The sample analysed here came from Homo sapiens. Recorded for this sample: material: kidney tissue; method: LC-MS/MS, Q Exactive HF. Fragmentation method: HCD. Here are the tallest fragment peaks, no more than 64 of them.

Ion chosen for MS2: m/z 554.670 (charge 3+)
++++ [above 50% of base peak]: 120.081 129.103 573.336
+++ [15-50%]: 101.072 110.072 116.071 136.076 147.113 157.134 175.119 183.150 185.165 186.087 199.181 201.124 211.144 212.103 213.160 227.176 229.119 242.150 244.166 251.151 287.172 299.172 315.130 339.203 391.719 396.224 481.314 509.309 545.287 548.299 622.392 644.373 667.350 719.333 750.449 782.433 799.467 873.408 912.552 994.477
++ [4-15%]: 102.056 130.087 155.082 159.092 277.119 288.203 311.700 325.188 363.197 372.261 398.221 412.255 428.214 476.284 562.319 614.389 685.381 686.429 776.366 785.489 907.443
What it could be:
- PLQGILQLGQELKPK, 0.99
Molecular formula: C76H132N20O21 | Bond coverage: 11 of 14 | Source protein: Huntingtin-interacting protein 1-related protein (HIP1R, O75146) | Position in protein: 756-770 | Measured neutral mass: 1660.988 Da
Explained peaks: 101.072 [imm(Q)]; 102.056 [imm(E)]; 129.103 [y1-H2O]; 130.087 [y1-NH3]; 147.113 [y1]; 183.150 [a2]; 211.144 [b2]; 244.166 [y2]; 299.172 [internal-LQG]; 315.130 [internal-GQE]; 339.203 [b3]; 372.261 [y3]; 396.224 [b4]; 412.255 [internal-LQGI]; 428.214 [internal-LGQE]; 481.314 [a5]; 509.309 [b5]; 614.389 [y5]; 622.392 [b6]; 750.449 [b7]; 799.467 [y7]; 912.552 [y8]